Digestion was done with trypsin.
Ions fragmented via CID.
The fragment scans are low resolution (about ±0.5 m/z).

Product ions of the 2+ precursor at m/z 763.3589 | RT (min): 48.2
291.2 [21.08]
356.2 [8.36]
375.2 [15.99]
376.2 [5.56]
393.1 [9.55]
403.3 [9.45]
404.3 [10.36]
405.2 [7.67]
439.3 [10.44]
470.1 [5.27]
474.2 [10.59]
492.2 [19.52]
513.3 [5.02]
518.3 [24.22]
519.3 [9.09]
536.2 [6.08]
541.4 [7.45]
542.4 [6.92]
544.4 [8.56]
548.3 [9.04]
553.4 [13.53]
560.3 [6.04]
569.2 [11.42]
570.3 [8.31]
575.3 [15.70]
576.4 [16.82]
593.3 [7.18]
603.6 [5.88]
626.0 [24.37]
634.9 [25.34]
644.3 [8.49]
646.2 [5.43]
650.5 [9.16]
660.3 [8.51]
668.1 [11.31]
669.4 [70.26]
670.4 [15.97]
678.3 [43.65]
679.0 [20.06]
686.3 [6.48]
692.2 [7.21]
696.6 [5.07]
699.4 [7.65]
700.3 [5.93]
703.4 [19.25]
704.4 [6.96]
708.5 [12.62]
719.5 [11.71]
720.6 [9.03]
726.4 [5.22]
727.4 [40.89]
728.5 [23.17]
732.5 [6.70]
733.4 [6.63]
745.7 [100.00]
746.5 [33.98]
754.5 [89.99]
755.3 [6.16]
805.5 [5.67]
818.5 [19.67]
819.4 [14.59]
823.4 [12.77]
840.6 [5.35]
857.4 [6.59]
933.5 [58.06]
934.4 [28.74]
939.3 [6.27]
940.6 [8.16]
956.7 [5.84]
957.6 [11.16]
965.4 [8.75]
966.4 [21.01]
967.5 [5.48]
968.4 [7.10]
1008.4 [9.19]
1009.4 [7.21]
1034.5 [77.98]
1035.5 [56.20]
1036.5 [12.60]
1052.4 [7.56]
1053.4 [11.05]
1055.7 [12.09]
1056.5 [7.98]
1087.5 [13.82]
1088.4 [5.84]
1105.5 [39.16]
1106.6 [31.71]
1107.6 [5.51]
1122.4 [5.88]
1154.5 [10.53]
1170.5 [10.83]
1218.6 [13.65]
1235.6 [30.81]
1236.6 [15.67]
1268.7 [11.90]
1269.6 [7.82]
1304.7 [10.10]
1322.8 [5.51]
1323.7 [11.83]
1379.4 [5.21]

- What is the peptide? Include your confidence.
  AVSYATDDGQNLSGK, 99%

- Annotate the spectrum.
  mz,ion
754.5,precursor-H2O++
1034.5,y(10)
669.4,y(13)-H2O++
933.5,y(9)
1035.5,y(10) isotope
678.3,y(13)++
1105.5,y(11)
1106.6,y(11) isotope
1235.6,b(12)
934.4,y(9) isotope
634.9,y(12)++
518.3,y(5)
291.2,y(3)
818.5,y(8)
492.2,b(5)
703.4,y(7)
575.3,b(6)-H2O
1236.6,b(12) isotope
1087.5,y(11)-H2O
1218.6,b(12)-NH3
553.4,y(11)++
823.4,b(8)
708.5,b(7)
474.2,b(5)-H2O
404.3,y(4)
403.3,b(4)-H2O
1008.4,b(10)
519.3,y(5) isotope
1009.4,b(10) isotope
593.3,b(6)
704.4,y(7) isotope
686.3,y(7)-NH3
1122.4,b(11)
805.5,b(8)-H2O

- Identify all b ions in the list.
  b5, b6, b7, b8, b10, b11 and b12.

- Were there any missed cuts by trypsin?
  None were missed.

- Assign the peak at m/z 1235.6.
  The ion at m/z 1235.6 is b(12), corresponding to the first 12 residues (AVSYATDDGQNL), charge 1+.